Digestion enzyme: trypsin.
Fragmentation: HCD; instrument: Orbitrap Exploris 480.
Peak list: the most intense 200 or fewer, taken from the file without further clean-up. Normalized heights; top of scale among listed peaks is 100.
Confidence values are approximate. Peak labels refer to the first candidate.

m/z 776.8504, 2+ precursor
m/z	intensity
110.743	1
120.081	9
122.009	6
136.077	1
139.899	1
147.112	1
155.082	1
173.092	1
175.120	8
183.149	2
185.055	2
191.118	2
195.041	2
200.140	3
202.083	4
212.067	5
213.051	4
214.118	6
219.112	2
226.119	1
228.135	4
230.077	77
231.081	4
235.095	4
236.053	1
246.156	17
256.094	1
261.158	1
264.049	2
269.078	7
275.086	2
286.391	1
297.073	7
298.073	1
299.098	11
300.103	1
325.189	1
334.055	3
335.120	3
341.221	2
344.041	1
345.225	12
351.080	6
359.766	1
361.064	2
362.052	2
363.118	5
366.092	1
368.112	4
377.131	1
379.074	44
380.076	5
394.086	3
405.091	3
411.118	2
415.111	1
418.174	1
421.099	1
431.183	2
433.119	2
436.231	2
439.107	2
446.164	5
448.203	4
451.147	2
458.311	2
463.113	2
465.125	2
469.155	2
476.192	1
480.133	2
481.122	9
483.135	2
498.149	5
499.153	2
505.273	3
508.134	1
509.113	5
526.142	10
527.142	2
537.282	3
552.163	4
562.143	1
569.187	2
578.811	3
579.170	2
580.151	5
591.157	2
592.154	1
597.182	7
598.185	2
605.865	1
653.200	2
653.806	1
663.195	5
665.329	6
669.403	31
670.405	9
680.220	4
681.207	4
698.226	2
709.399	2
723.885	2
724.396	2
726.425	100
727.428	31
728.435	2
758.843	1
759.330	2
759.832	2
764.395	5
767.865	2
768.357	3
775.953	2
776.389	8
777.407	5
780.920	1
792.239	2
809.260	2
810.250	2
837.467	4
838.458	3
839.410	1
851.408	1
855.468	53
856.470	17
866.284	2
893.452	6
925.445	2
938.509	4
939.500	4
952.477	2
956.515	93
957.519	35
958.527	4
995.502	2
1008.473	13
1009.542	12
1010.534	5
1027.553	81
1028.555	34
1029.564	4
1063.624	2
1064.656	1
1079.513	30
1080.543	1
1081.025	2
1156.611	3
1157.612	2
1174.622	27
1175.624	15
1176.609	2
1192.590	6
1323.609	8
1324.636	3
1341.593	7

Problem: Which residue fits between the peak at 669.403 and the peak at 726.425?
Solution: The residue mass of glycine (G) is 57.021, which matches the gap of 57.022.

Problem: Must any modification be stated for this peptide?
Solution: Yes, the following: methylthio (MMTS) blocking on C3.

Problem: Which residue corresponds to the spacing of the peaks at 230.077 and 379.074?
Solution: The distance between the peaks is 148.997, which fits the residue mass of cysteine (C) with methylthio (MMTS) blocking, 148.997.

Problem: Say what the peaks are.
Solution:
m/z 175.12: y1
m/z 246.16: y2
m/z 345.23: y3
m/z 458.31: y4
m/z 669.40: y6
m/z 726.43: y7
m/z 855.47: y8
m/z 956.52: y9
m/z 1027.55: y10
m/z 1174.62: y11
m/z 1323.61: y12
m/z 230.08: b2
m/z 379.07: b3
m/z 526.14: b4
m/z 597.18: b5
m/z 698.23: b6
m/z 709.40: y7-NH3
m/z 938.51: y9-H2O
m/z 1009.54: y10-H2O
m/z 505.27: y10-H2O++
m/z 1156.61: y11-H2O
m/z 578.81: y11-H2O++
m/z 212.07: b2-H2O
m/z 213.05: b2-NH3
m/z 361.06: b3-H2O
m/z 508.13: b4-H2O
m/z 509.11: b4-NH3
m/z 579.17: b5-H2O
m/z 580.15: b5-NH3
m/z 680.22: b6-H2O
m/z 681.21: b6-NH3
m/z 809.26: b7-H2O
m/z 810.25: b7-NH3
m/z 866.28: b8-H2O
m/z 202.08: a2
m/z 351.08: a3
m/z 498.15: a4
m/z 569.19: a5
m/z 155.08: internal GP
m/z 173.09: internal AT
m/z 191.12: internal FA-CO
m/z 200.14: internal NL-CO
m/z 219.11: internal FA
m/z 228.14: internal NL
m/z 236.05: internal NC[Methylthio]-CO
m/z 264.05: internal NC[Methylthio]
m/z 269.08: internal C[Methylthio]F-CO
m/z 297.07: internal C[Methylthio]F
m/z 325.19: internal PNL
m/z 368.11: internal C[Methylthio]FA
m/z 411.12: internal NC[Methylthio]F
m/z 469.16: internal C[Methylthio]FAT
m/z 120.08: imm. F
m/z 231.08: b2 isotope
m/z 380.08: b3 isotope
m/z 499.15: a4 isotope
m/z 527.14: b4 isotope
m/z 598.19: b5 isotope
m/z 670.41: y6 isotope
m/z 727.43: y7 isotope
m/z 728.44: y7 2nd isotope
m/z 856.47: y8 isotope
m/z 957.52: y9 isotope
m/z 958.53: y9 2nd isotope
m/z 1028.56: y10 isotope
m/z 1029.56: y10 2nd isotope
m/z 1157.61: y11-H2O isotope
m/z 1175.62: y11 isotope

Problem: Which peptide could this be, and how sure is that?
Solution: DNC[Methylthio]FATEGPNLVAR
Confidence in the match: 99%
Not ruled out: none

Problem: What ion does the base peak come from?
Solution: m/z 726.425 is identified as y7, representing the last 7 residues (GPNLVAR), charge 1+.

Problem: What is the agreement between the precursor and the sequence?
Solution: The calculated m/z is 776.8478, so the error is +3.4 ppm.

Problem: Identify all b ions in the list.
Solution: b2, b3, b4, b5 and b6.